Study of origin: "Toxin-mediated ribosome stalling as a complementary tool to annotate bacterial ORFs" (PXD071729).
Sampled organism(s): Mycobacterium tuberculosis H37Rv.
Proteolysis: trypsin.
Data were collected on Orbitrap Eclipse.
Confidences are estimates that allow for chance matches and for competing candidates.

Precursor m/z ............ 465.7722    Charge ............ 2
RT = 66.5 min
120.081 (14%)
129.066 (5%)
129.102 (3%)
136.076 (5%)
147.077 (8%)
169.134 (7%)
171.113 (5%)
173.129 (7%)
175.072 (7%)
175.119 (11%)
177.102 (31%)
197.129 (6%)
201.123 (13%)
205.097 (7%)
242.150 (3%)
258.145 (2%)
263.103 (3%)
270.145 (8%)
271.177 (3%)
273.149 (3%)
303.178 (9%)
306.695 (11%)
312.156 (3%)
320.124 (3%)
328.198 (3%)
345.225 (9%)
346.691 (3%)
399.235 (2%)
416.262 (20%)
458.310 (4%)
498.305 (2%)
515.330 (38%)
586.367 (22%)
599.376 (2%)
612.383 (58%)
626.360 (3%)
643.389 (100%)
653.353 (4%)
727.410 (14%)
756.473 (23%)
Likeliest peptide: SSLGAGLGLR [99%]
Modified residues: none; Chemical formula: C39H71N13O13; Monoisotopic mass: 929.5294 Da; Precursor error: +0.4 ppm; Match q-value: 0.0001; Organism: Mycobacterium tuberculosis; Precursor neutral mass: 929.530 Da
Peak identities: y1 = 175.119, y3 = 345.225, y4 = 458.310, y5 = 515.330, y6 = 586.367, y7 = 643.389, y8 = 756.473, b2 = 175.072, y2-NH3 = 271.177, y3-NH3 = 328.198, y5-NH3 = 498.305, y7-NH3 = 626.360, b3-H2O = 270.145, a2 = 147.077, int. GA = 129.066, int. LG = 171.113, int. SL-CO = 173.129, int. SL = 201.123, int. LGA = 242.150, int. SLG = 258.145